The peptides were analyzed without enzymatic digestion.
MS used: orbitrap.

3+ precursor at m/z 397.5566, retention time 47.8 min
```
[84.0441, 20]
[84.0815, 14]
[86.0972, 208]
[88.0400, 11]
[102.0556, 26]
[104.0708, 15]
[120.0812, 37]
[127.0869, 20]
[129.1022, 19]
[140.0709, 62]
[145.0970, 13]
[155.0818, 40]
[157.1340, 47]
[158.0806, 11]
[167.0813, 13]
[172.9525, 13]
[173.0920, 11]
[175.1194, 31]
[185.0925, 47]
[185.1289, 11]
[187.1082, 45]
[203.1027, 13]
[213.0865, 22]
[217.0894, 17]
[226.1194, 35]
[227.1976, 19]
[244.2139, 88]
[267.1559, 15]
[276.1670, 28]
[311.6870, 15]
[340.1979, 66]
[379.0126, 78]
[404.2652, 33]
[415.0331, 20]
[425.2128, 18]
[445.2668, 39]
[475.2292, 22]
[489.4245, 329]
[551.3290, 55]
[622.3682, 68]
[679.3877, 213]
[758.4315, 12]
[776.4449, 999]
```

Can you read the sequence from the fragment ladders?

Precursor m/z 397.5566 at 3+ works out to 1189.648 Da neutral mass.

Stepping through the y ions from the C-terminus, beginning from water plus a proton (19.018):
y1 175.1194: +156.1016 = R
y2 276.1670: +101.0476 = T
y3 404.2652: +128.0982 = K
y4 551.3290: +147.0638 = F
y5 622.3682: +71.0392 = A
y6 679.3877: +57.0195 = G
y7 776.4449: +97.0572 = P
Going from the last y ion to the whole peptide (MH+): 414.21 = an open gap

Together the steps give {414.21}PGAFKTR, with each open stretch written as its mass.

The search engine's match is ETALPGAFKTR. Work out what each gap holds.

ETAL weighs 414.211, for the gap of 414.21.
Peptide mass: 1189.646 Da (calculated).

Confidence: 99%
Peak identities: imm. E-H2O (84.0441); imm. K-NH3 (84.0815); imm. L/I (86.0972); a1+ (102.0556); imm. F (120.0812); int. PG-CO (127.0869); int. TA-CO (145.0970); int. PG (155.0818); int. AL-CO (157.1340); int. TA (173.0920); y1+ (175.1194); int. AL (185.1289); a2+ (203.1027); b2-H2O+ (213.0865); int. PGA (226.1194); y2+ (276.1670); y5++ (311.6870); y6++ (340.1979); y3+ (404.2652); y8++ (445.2668); y4+ (551.3290); y5+ (622.3682); y6+ (679.3877); y7-H2O+ (758.4315); y7+ (776.4449)